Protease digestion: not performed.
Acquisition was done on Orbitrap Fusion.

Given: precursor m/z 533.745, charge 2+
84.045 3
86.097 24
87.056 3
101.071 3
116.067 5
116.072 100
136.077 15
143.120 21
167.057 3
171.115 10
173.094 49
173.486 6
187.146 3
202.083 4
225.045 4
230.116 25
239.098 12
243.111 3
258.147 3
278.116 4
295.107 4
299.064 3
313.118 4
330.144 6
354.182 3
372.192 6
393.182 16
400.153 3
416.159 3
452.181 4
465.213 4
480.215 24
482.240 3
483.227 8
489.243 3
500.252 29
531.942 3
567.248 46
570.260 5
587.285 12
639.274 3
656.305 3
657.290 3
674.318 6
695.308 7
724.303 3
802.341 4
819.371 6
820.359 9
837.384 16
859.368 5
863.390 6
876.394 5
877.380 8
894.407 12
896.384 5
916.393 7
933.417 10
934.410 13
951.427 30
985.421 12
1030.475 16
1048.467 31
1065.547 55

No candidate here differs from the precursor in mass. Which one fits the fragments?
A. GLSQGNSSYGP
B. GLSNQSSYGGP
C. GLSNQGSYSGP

B, i.e. GLSNQSSYGGP. Counting the matched b and y ions gives 7 for A, 17 for B and 11 for C.

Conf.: secure, 99%
Assignments: y1 = 116.072, y2 = 173.094, y6 = 567.248, b10 = 951.427, b5 = 500.252, y3 = 230.116, imm. L/I = 86.097, y5 = 480.215, a2 = 143.120, b8 = 837.384, y4 = 393.182, imm. Y = 136.077, b10-17 = 934.410, b9 = 894.407, b6 = 587.285, b2 = 171.115, b10-18 = 933.417, b8-17 = 820.359, b5-17 = 483.227, b9-17 = 877.380, y7 = 695.308, SNQ internal = 330.144, b4 = 372.192, b7 = 674.318, b8-18 = 819.371, b6-17 = 570.260, y9 = 896.384, b9-18 = 876.394, SN internal = 202.083, YGG internal = 278.116, NQ internal = 243.111, b7-17 = 657.290, b4-18 = 354.182, b7-18 = 656.305, imm. Q-17 = 84.045, b3 = 258.147, imm. Q = 101.071, imm. N = 87.056, b5-18 = 482.240